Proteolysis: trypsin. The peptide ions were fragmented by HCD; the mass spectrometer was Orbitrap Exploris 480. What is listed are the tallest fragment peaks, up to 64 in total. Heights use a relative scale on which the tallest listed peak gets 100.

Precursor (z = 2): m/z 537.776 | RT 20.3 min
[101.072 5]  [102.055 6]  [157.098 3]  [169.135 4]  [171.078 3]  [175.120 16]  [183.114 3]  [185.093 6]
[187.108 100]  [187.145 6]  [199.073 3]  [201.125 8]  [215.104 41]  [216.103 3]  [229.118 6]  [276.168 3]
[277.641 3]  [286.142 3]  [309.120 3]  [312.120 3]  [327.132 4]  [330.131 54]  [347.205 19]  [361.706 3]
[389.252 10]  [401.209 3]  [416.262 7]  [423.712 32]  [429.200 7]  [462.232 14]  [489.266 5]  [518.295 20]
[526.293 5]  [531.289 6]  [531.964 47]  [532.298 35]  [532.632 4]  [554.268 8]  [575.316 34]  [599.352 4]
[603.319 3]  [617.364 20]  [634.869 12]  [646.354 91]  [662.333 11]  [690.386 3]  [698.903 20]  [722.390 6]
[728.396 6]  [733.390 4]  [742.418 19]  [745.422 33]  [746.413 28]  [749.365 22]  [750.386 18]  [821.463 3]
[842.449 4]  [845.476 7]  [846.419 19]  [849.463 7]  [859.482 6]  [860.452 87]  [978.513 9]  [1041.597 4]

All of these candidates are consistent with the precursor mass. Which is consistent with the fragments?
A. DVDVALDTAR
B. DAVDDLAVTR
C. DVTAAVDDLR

A

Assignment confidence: 0.99
Ion assignments:
ion	m/z
y(1)	175.12
y(3)	347.21
y(4)	462.23
y(5)	575.32
y(6)	646.35
y(7)	745.42
y(8)	860.45
b(2)	215.10
b(3)	330.13
b(4)	429.20
y(7)-NH3	728.40
b(3)-H2O	312.12
a(2)	187.11
DVA internal	286.14
Likely also present: LDPSMDGAIR [z=2] - b(2) 229.12, y(4) 416.26, y(5) 531.29, y(6) 662.33, y(7) 749.37, y(8) 846.42